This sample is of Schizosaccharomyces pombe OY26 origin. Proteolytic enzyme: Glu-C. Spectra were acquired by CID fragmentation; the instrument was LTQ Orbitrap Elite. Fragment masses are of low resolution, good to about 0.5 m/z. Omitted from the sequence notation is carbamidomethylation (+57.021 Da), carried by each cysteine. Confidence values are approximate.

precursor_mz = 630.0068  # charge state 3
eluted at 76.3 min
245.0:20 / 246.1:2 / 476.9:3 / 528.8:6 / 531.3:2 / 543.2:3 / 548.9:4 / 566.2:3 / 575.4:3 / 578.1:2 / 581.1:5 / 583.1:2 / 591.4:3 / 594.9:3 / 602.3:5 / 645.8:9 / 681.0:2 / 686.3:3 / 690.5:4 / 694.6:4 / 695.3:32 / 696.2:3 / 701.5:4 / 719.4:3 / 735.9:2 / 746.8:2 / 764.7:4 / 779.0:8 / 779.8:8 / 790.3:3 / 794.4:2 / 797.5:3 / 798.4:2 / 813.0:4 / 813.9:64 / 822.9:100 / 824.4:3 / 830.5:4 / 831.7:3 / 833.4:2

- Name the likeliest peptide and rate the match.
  {"LLHRADFVSLHVPASPE": "firm"}

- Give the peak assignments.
  245.0 = y_2+ | 476.9 = b_8++ | 591.4 = b_5+ | 645.8 = b_11++ | 695.3 = b_12++ | 779.0 = b_14++ | 813.9 = b_15-H2O++ or b_15-NH3++ | 822.9 = b_15++

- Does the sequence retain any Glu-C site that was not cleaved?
  The peptide contains none.